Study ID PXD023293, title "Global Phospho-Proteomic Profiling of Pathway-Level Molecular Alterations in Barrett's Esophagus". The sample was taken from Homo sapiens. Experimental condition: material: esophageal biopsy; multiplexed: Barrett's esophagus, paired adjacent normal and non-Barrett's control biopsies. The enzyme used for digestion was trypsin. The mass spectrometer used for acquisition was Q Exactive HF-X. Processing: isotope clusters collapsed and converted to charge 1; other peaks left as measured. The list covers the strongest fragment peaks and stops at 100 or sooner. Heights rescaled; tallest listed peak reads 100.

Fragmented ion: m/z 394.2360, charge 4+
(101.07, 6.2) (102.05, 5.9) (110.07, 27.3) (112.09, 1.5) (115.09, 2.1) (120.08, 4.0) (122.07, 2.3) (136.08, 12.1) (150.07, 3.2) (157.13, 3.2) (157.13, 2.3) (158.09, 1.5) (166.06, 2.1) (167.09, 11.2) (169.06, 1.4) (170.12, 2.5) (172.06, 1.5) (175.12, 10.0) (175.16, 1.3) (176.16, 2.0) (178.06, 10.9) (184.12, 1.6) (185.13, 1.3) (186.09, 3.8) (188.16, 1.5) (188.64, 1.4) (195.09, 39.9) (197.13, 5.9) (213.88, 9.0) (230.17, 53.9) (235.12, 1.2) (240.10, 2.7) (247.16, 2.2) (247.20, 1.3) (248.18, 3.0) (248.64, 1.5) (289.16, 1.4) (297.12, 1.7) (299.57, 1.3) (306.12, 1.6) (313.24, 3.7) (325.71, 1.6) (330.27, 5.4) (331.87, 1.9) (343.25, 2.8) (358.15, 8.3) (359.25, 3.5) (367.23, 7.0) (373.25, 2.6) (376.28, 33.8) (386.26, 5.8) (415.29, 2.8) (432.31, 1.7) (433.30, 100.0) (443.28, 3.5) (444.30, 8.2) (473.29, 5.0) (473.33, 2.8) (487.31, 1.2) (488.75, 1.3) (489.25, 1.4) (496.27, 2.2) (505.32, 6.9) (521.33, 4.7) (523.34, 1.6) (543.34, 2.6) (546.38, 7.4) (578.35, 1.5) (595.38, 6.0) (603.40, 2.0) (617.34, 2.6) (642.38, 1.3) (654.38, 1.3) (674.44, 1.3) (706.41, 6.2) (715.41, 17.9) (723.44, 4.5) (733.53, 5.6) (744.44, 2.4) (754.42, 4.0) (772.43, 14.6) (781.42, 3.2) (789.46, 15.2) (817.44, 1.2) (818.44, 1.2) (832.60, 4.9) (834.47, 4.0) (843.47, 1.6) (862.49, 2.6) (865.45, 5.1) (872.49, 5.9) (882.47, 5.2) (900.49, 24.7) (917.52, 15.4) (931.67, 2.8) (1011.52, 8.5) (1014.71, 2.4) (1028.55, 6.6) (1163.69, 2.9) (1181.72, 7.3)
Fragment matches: 376.28: y1 +K(+229.16), 188.64: y1++, 433.30: y2 +G, 546.38: y3 +I, 674.44: y4 +Q, 195.09: b2 +GH, 358.15: b3 +Y, 715.41: b4 +K(+229.16), 772.43: b5 +G, 900.49: b6 +Q, 1028.55: b7 +Q, 415.29: y2-H2O, 754.42: b5-H2O, 882.47: b6-H2O, 1011.52: b7-NH3, 167.09: a2, 744.44: a5, 872.49: a6, 158.09: int(GQ-CO), 186.09: int(GQ), 521.33: int(YK(+229.16)), 543.34: int(K(+229.16)GQ), 578.35: int(YK(+229.16)G), 706.41: int(YK(+229.16)GQ), 101.07: imm Q, 110.07: imm H, 136.08: imm Y, 230.17: whole tag
Top candidate: GHYK(+229.16)GQQIGK(+229.16), probability 99%
Modifications: a TMT 6/10/11-plex tag on K4 and a TMT 6/10/11-plex tag on K10 | Elemental formula: C65[13C]8H118N18[15N]2O18 | Calculated mass: 1572.9142 Da | Mass error: +0.4 ppm | Explained intensity: 62% | Backbone bonds with an ion: 8 of 9 | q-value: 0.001